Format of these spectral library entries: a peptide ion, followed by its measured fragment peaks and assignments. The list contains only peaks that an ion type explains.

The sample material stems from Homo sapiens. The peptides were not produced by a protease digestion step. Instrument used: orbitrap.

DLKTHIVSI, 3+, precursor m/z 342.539
72.0791|10% (imm. V)
84.0815|2% (imm. K-NH3)
86.0973|100% (imm. L/I)
88.0398|3% (a1)
110.0713|1% (imm. H)
132.1022|6% (y1)
187.1084|2% (internal-VS)
201.1240|15% (a2)
229.1191|2% (b2)
239.1138|2% (internal-TH)
352.1980|2% (internal-THI)
354.7068|1% (b6++)
390.2438|2% (y7-H2O++)
440.2505|1% (b4-H2O)
480.2925|3% (internal-LKTH)
567.3257|4% (a5)
577.3078|7% (b5-H2O)
595.3209|27% (b5)
708.4054|6% (b6)
1025.6018|6% (precursor)
Estimated confidence: very strong

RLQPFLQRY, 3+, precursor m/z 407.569
86.0959|19% (imm. L/I)
101.0716|9% (imm. Q)
112.0876|5% (imm. R-NH3)
120.0812|4% (imm. F)
136.0761|1% (imm. Y)
199.6295|3% (b3++)
217.1339|18% (internal-PF-CO)
242.1506|3% (internal-LQ)
242.1978|3% (a2)
245.1290|2% (internal-PF)
270.1923|19% (b2)
285.1669|2% (internal-QR)
321.1579|2% (y2-NH3)
338.1826|4% (y2)
370.2567|13% (a3)
380.2402|3% (b3-H2O)
381.2249|8% (b3-NH3)
398.2517|100% (b3)
449.2138|5% (y3-NH3)
466.2414|32% (y3)
562.3014|2% (y4-NH3)
579.3267|65% (y4)
614.3779|8% (a5)
625.3430|4% (b5-NH3)
642.3713|12% (b5)
726.3948|17% (y5)
823.4476|9% (y6)
1220.6906|19% (precursor)
Estimated confidence: very strong

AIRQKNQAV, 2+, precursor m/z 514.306
72.0806|17% (imm. V)
84.0453|10% (imm. Q-NH3)
84.0813|51% (imm. K-NH3)
86.0971|33% (imm. L/I)
87.0560|16% (imm. N)
101.0714|15% (imm. Q)
112.0873|3% (imm. R-NH3)
118.0866|18% (y1)
157.1337|69% (a2)
185.1290|20% (b2)
189.1240|14% (y2)
200.1028|5% (internal-QA)
243.1089|15% (internal-NQ)
299.1699|12% (y3-H2O)
314.1480|6% (internal-NQA)
341.2312|21% (b3)
347.2123|10% (b6-H2O++)
347.7046|9% (b6-NH3++)
356.2165|8% (b6++)
446.7592|4% (b8-H2O++)
469.2879|19% (b4)
597.3831|53% (b5)
693.4187|4% (b6-H2O)
694.4004|15% (b6-NH3)
711.4284|26% (b6)
822.4558|20% (b7-NH3)
826.4585|5% (y7-NH3)
839.4822|26% (b7)
843.4742|10% (y7)
882.5278|26% (a8)
893.4989|16% (b8-NH3)
910.5247|25% (b8)
1027.6047|100% (precursor)
Estimated confidence: very strong

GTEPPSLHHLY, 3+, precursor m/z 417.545
102.0557|65% (imm. E)
110.0717|80% (imm. H)
131.0819|66% (a2)
136.0761|100% (imm. Y)
141.0658|53% (b2-H2O)
159.0768|42% (b2)
167.0818|4% (internal-PS-H2O)
182.0818|47% (y1)
185.0923|10% (internal-PS)
199.1086|15% (internal-EP-CO)
209.0927|30% (internal-EP-H2O)
223.1560|6% (internal-LH-CO)
227.1030|5% (internal-EP)
251.1509|16% (internal-LH)
270.1094|20% (b3-H2O)
275.1254|18% (internal-HH)
295.1662|18% (y2)
338.1832|3% (internal-SLH)
367.1611|7% (b4-H2O)
388.2082|8% (internal-LHH)
432.2239|26% (y3)
435.2367|10% (internal-PSLH)
475.2415|4% (internal-SLHH)
482.2547|16% (y8++)
532.2886|32% (internal-PPSLH)
569.2841|22% (y4)
572.2922|28% (internal-PSLHH)
669.3463|55% (internal-PPSLHH)
685.3747|16% (internal-PSLHHL)
769.3981|16% (y6)
866.4531|76% (y7)
1250.6155|67% (precursor)
Estimated confidence: very strong

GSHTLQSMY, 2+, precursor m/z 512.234
74.0610|10% (imm. T)
84.0453|16% (imm. Q-NH3)
86.0971|68% (imm. L/I)
101.0714|20% (imm. Q)
104.0535|73% (imm. M)
110.0719|50% (imm. H)
136.0760|86% (imm. Y)
182.0820|100% (y1)
191.0849|14% (internal-SM-CO)
219.0808|9% (internal-SM)
282.1193|8% (b3)
313.1199|6% (y2)
365.1588|7% (b4-H2O)
383.1684|18% (b4)
468.2569|5% (a5)
478.2433|17% (b5-H2O)
496.2536|14% (b5)
606.2980|8% (b6-H2O)
624.3087|13% (b6)
693.3322|35% (b7-H2O)
711.3437|32% (b7)
824.3754|8% (b8-H2O)
Estimated confidence: very strong

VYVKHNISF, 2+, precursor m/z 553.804
84.0813|10% (imm. K-NH3)
86.0971|68% (imm. L/I)
87.0555|7% (imm. N)
110.0715|11% (imm. H)
120.0807|28% (imm. F)
136.0756|94% (imm. Y)
166.0862|39% (y1)
201.1228|5% (internal-IS)
235.1061|4% (y2-H2O)
235.1439|100% (a2)
252.1089|11% (internal-HN)
253.1180|43% (y2)
263.1389|48% (b2)
362.2052|4% (b3)
365.1912|7% (internal-HNI)
427.7458|4% (b7++)
479.2708|10% (internal-VKHN)
493.2878|10% (internal-KHNI)
609.3510|19% (b5-H2O)
617.3008|14% (y5)
741.4037|65% (b6)
745.3961|20% (y6)
844.4578|41% (y7)
854.4932|11% (b7)
1007.5311|26% (y8)
1106.6047|28% (precursor)
Estimated confidence: very strong